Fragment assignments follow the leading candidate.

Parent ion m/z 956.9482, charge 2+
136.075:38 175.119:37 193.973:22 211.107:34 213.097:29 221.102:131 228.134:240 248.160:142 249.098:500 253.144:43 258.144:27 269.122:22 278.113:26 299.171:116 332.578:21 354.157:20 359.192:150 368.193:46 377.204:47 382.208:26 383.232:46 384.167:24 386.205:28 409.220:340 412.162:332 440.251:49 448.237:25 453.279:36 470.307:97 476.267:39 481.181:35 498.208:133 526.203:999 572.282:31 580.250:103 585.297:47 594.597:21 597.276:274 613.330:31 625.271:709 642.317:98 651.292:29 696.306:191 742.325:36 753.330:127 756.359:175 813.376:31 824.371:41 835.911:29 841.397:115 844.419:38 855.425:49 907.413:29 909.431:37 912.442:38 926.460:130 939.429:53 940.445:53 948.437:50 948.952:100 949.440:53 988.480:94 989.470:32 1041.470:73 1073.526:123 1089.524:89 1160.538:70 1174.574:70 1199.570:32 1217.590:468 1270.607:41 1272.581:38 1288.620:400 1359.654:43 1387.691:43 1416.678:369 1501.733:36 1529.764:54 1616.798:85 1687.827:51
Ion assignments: 526.203 b4; 625.271 b5; 249.098 b2; 1217.590 y12; 1288.620 y13; 412.162 b3; 597.276 a5; 228.134 VAG internal; 696.306 b6; 359.192 y3-H2O; 248.160 y2; 498.208 a4; 221.102 a2; 753.330 b7; 299.171 VAGA internal; 988.480 y9; 1089.524 y10; 948.437 parent-NH3^2; 377.204 y3; 1387.691 y14; 824.371 b8; 1270.607 y13-H2O; 476.267 y4; 136.075 immonium Y; 1501.733 y15; 1199.570 y12-H2O; 572.282 y11-NH3^2; 613.330 y5; 907.413 b9-H2O; 278.113 YN internal; 384.167 a3
Peptide: [-17.0265]-QHYNVAGATGGFNHVETK - secure, 99%
Mods: cyclisation to pyroglutamate on the N-terminus
Molecular formula: C84H121N25O27
Theoretical neutral mass: 1911.8864 Da
Matched intensity: 63%
Backbone bonds with an ion: 12 of 17
From protein: Fibrinogen C-terminal domain-containing protein (NEMVEDRAFT_v1g248548, A7T1U4)
Protein positions: 197-214
Organism: Nematostella vectensis

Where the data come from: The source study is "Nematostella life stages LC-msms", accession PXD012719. The biological material was derived from Nematostella vectensis. Protein cleavage by trypsin. Run on Q Exactive. Multiply charged fragments may be listed at their singly charged m/z, since the data were charge-deconvoluted.